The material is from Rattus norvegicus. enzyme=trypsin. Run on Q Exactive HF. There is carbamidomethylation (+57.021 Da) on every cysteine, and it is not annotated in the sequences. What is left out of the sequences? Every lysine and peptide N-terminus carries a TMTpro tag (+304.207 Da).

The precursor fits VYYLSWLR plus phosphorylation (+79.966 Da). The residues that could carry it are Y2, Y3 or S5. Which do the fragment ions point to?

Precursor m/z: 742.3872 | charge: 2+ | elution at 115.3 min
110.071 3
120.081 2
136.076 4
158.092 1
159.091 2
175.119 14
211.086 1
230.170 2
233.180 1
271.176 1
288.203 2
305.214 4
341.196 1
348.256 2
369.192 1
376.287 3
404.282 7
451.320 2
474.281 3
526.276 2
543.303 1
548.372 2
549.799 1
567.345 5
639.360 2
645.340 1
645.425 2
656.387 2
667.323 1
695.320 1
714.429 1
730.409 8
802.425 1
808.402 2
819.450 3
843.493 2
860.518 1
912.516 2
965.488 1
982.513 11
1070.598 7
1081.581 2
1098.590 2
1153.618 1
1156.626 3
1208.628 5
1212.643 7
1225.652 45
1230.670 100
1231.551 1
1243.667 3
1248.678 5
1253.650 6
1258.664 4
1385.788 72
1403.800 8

The fragment evidence, b3 at 730.409 and b4 at 843.493, agrees with S5 but not with Y3. Placement on S5 fits b2 at 567.345, b3 at 730.409 and b4 at 843.493; placement on Y2 does not. It sits on S5: VYYLS(+79.97)WLR.

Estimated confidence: 99%
Fragment ions:
136.076: Y immonium
158.092: y1-NH3
159.091: W immonium
175.119: y1
271.176: y2-NH3
288.203: y2
305.214: cleaved tag
376.287: a1
404.282: b1
474.281: y3
543.303: y4-H3PO4
567.345: b2
656.387: y5-H3PO4
730.409: b3
819.450: y6-H3PO4
843.493: b4
912.516: b5-H3PO4
982.513: y7-H3PO4
1098.590: b6-H3PO4